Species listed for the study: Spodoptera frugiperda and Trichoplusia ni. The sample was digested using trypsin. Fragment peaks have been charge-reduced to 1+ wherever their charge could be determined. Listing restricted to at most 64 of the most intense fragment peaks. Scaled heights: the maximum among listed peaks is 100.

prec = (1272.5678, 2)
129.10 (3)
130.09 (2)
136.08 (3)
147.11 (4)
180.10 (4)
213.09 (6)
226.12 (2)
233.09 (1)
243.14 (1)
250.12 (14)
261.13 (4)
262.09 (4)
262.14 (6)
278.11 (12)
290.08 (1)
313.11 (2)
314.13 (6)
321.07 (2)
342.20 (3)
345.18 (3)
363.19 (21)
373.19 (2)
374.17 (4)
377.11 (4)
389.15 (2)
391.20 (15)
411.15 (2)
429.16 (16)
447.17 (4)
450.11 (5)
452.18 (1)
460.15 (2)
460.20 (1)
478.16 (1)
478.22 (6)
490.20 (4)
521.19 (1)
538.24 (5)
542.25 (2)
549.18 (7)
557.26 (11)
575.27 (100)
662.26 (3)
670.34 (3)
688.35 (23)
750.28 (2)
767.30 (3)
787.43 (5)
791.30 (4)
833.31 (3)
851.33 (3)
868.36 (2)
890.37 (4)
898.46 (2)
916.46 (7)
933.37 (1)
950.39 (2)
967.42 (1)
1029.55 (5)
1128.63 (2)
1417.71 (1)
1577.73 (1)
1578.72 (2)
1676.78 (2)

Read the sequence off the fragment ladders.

In neutral form, the 2+ precursor at m/z 1272.5678 has a mass of 2543.121 Da.

y series | from C-terminus | start H2O + H+ (19.018):
y1 147.11: +128.09 = K
y2 262.14: +115.03 = D
y3 363.19: +101.05 = T
y4 478.22: +115.03 = D
y5 575.27: +97.05 = P
y6 688.35: +113.08 = L/I
y7 787.43: +99.08 = V
y8 916.46: +129.03 = E
y9 1029.55: +113.09 = L/I
y10 1128.63: +99.08 = V
y12 1417.71: +289.08 = a gap consistent with C(+57.02) + E
y13 1577.73: +160.02 = C(+57.02)
y14 1676.78: +99.05 = V
The gap from the last y ion to the whole peptide (MH+) is 867.35, which corresponds to an unread stretch

b-ion series, N-terminus onward, starting at 1.007 (a proton):
b2 278.11: +277.10 = a gap consistent with N + Y
b3 391.20: +113.09 = L/I
b4 538.24: +147.04 = M(+15.99)
b6 767.30: +229.06 = a gap consistent with D + N
b7 868.36: +101.06 = T
b8 967.42: +99.06 = V

Partial sequence: [gap 277.10]LM(+15.99)[gap 229.06]TVC(+57.02)[gap 289.08]VLEVLPDTDK. L is written for L/I.

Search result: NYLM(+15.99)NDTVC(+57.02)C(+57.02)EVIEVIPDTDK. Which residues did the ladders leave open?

- NY: calculated 277.106, observed 277.10
- ND: calculated 229.070, observed 229.06
- C(+57.02)E: calculated 289.073, observed 289.08
Whole peptide: calculated 2543.123 Da, measured 2543.121.

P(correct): 99%
Peak labels: {"y1-H2O": 129.10, "y1-NH3": 130.09, "immonium Y": 136.08, "y1": 147.11, "int. PD": 213.09, "int. IE": 243.14, "a2": 250.12, "int. LM(+15.99)": 261.13, "int. M(+15.99)N": 262.09, "y2": 262.14, "b2": 278.11, "int. C(+57.02)E": 290.08, "int. PDT": 314.13, "int. C(+57.02)C(+57.02)": 321.07, "int. EVI": 342.20, "y3-H2O": 345.18, "y3": 363.19, "b3-H2O": 373.19, "b3-NH3": 374.17, "int. M(+15.99)ND": 377.11, "int. C(+57.02)EV": 389.15, "b3": 391.20, "int. PDTD": 429.16, "int. C(+57.02)C(+57.02)E": 450.11, "y4-H2O": 460.20, "y4": 478.22, "int. LM(+15.99)ND": 490.20, "int. TVC(+57.02)C(+57.02)": 521.19, "b4": 538.24, "int. VC(+57.02)C(+57.02)E": 549.18, "y5-H2O": 557.26, "y5": 575.27, "y6-H2O": 670.34, "y6": 688.35, "b6-NH3": 750.28, "b6": 767.30, "y7": 787.43, "b7-NH3": 851.33, "b7": 868.36, "y8-H2O": 898.46, "y8": 916.46, "b8-NH3": 950.39, "b8": 967.42, "y9": 1029.55, "y10": 1128.63, "y12": 1417.71, "y13": 1577.73, "y13 13C": 1578.72, "y14": 1676.78}